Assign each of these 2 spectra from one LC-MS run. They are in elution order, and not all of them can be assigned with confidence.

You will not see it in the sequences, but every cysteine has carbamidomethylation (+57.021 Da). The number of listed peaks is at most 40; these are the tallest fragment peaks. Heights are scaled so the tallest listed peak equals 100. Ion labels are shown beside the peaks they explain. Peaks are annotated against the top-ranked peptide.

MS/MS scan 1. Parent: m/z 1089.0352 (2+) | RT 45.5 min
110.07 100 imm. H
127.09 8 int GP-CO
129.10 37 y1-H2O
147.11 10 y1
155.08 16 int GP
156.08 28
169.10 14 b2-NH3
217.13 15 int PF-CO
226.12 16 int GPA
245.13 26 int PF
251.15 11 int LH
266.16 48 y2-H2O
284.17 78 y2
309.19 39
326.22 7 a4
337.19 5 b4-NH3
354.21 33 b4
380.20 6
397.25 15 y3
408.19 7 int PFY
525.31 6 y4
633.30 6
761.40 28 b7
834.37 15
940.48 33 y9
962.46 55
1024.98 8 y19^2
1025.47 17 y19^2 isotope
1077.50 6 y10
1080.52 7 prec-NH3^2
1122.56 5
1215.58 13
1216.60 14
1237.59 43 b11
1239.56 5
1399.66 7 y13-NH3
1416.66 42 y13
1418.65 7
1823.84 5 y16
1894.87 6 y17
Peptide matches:
- KGPAPFYPLEDGTAGEQLHK and a sodium ion in place of a proton (+21.982 Da), position not fixed by the fragments | 90%

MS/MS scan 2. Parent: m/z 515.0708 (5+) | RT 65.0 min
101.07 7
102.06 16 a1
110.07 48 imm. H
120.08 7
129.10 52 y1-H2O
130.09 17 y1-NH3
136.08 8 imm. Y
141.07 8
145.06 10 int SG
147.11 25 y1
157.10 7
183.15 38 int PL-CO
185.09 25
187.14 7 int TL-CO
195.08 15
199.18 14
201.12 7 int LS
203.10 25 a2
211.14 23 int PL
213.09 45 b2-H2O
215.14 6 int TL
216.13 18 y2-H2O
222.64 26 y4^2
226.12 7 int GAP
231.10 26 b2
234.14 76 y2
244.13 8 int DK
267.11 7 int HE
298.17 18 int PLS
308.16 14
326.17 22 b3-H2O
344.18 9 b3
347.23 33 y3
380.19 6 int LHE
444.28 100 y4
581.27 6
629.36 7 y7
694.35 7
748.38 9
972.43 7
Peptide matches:
- (+42.01)-STLIDKYDLSNLHEIASGGAPLSK | 40%

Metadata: Peptides were generated by digestion with trypsin. Note that the data were acquired on Q Exactive with HCD fragmentation.